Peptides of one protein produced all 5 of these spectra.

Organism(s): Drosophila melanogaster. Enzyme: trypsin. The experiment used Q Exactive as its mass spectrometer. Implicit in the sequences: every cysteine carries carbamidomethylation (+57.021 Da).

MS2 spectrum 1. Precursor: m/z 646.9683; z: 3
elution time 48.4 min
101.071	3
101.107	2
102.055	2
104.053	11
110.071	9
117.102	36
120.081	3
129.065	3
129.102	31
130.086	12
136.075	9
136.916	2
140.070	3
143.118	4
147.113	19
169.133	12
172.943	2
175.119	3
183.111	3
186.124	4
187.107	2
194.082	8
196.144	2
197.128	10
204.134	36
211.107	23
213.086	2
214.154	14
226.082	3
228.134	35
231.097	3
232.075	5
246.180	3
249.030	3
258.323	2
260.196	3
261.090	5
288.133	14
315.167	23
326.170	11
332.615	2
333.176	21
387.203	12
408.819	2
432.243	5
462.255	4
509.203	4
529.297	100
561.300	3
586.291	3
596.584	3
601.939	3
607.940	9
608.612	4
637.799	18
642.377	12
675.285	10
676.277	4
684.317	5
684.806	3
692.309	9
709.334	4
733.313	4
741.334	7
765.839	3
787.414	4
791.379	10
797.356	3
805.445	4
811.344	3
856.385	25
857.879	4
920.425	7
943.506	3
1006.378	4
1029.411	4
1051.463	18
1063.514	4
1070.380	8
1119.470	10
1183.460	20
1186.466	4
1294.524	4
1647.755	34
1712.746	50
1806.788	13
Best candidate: VQTENYM(+15.99)DHYIPVEGK - 99%
Fragment assignments: imm(Q) = 101.071, imm(K) = 101.107, imm(E) = 102.055, imm(M) = 104.053, imm(H) = 110.071, y1-H2O+ = 129.102, y1-NH3+ = 130.086, imm(Y) = 136.075, y1+ = 147.113, int PV-CO = 169.133, y2-H2O+ = 186.124, y2-NH3+ = 187.107, int PV = 197.128, y2+ = 204.134, b2-NH3+ = 211.107, int TE-H2O = 213.086, b2+ = 228.134, int TE = 231.097, y3-H2O+ = 315.167, int PVE = 326.170, y3+ = 333.176, y4+ = 432.243, y5+ = 529.297, y6+ = 642.377, y11++ = 684.317, y12++ = 741.334, y7+ = 805.445, y14++ = 856.385, y14-CH4SO+ = 1647.755
Probably co-isolated: QIMEVDDSEVK, 2+, precursor 646.80. Ions: y2+ = 246.180, y4+ = 462.255, y6+ = 692.309, y7+ = 791.379, y8+ = 920.425, y9+ = 1051.463

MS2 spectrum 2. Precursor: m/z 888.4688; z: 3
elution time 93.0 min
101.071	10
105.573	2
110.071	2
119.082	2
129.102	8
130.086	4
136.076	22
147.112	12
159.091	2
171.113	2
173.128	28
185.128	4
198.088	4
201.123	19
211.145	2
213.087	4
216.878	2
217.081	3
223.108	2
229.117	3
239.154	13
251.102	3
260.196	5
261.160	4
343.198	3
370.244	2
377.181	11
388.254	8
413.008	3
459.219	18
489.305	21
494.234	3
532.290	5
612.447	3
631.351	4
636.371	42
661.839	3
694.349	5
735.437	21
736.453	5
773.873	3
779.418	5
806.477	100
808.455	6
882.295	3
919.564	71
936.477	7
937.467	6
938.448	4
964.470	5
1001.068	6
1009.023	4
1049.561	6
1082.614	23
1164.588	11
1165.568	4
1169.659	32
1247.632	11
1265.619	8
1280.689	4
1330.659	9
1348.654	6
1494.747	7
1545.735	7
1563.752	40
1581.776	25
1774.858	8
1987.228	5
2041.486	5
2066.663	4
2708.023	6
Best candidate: SILDQHIELDTTQSYIAVFTQLK - 99%
Fragment assignments: imm(Q) = 101.071, imm(H) = 110.071, y1-H2O+ = 129.102, y1-NH3+ = 130.086, imm(Y) = 136.076, y1+ = 147.112, int AV = 171.113, a2+ = 173.128, int IA = 185.128, b2+ = 201.123, int DT = 217.081, int SY-CO = 223.108, int LD = 229.117, int SY = 251.102, y2+ = 260.196, int TQL = 343.198, y3-H2O+ = 370.244, int FTQ = 377.181, y3+ = 388.254, y4+ = 489.305, int LDQH = 494.234, y5+ = 636.371, b6+ = 694.349, y6+ = 735.437, y7+ = 806.477, y8+ = 919.564, b8+ = 936.477, b9+ = 1049.561, y9+ = 1082.614, b10+ = 1164.588, y10+ = 1169.659, b11-H2O+ = 1247.632, b11+ = 1265.619, y11-NH3+ = 1280.689, b12-H2O+ = 1348.654, b13+ = 1494.747, b14-H2O+ = 1563.752, b14+ = 1581.776

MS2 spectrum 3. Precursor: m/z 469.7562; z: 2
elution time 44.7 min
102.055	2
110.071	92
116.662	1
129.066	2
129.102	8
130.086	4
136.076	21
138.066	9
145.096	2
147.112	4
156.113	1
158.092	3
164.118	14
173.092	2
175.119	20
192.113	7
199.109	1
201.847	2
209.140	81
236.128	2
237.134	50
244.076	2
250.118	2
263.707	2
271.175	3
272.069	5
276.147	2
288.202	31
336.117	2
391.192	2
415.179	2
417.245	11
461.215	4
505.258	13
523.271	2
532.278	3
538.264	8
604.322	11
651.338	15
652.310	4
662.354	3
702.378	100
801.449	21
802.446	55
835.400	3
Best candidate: HVGIDELR - 99%
Fragment assignments: imm(E) = 102.055, imm(H) = 110.071, y1-NH3+ = 158.092, y1+ = 175.119, a2+ = 209.140, b2+ = 237.134, y2-NH3+ = 271.175, b3-H2O+ = 276.147, y2+ = 288.202, int GIDE = 415.179, y3+ = 417.245, y6+ = 702.378, y7+ = 801.449

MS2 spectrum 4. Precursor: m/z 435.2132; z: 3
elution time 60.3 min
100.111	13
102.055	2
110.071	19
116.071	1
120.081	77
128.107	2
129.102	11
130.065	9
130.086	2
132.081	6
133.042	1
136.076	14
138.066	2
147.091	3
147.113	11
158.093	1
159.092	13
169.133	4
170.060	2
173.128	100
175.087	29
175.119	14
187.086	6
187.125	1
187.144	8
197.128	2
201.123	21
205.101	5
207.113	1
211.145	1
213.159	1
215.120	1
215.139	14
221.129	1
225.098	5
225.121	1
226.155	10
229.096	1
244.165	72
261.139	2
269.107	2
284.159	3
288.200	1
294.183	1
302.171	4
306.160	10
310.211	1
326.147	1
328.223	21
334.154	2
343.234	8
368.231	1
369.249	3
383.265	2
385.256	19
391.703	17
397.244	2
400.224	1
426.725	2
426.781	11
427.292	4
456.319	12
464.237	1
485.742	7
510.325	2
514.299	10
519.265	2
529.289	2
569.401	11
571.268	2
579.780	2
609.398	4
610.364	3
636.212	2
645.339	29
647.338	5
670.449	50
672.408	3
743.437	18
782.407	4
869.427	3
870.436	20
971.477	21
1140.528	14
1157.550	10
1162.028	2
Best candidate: FWTSHMEPIR - 99%
Fragment assignments: imm(E) = 102.055, imm(H) = 110.071, imm(F) = 120.081, y1-NH3+ = 158.093, imm(W) = 159.092, y1+ = 175.119, y2+ = 288.200, a2+ = 306.160, int TSH = 326.147, b2+ = 334.154, y3-NH3+ = 368.231, y3+ = 385.256, y6++ = 391.703, y8++ = 485.742, y4+ = 514.299, y5+ = 645.339, y6+ = 782.407, y7+ = 869.427

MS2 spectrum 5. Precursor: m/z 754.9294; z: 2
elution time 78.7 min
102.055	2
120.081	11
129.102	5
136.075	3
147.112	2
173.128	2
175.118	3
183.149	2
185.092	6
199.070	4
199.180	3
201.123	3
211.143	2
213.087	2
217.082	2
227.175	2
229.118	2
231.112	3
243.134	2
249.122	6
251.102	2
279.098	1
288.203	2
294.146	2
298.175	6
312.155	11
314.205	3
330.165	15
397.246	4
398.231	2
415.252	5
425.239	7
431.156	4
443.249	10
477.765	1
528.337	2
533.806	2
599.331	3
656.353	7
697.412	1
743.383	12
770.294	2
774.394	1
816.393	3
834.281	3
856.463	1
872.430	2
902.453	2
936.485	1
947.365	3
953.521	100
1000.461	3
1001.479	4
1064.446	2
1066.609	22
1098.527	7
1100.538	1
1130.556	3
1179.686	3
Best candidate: ESLILPISGPPMVR - 99%
Fragment assignments: a1+ = 102.055, int SL-CO = 173.128, y1+ = 175.118, int LP-CO = 183.149, b2-H2O+ = 199.070, int LI-CO = 199.180, int SL = 201.123, int LP = 211.143, b2+ = 217.082, int LI = 227.175, int PIS = 298.175, b3-H2O+ = 312.155, int SLI = 314.205, b3+ = 330.165, a4+ = 415.252, b4-H2O+ = 425.239, b4+ = 443.249, y10++ = 533.806, y5+ = 599.331, y6+ = 656.353, y7+ = 743.383, y8+ = 856.463, y9-NH3+ = 936.485, y9+ = 953.521, y10+ = 1066.609, y11+ = 1179.686

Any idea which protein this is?
WD repeat-containing protein on Y chromosome (WDY, B4F7L9).

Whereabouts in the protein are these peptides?
HVGIDELR (58-65), ESLILPISGPPMVR (118-131), FWTSHMEPIR (188-197), SILDQHIELDTTQSYIAVFTQLK (965-987), VQTENYMDHYIPVEGK (1006-1021).

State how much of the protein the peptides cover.
71/1069 residues (7%).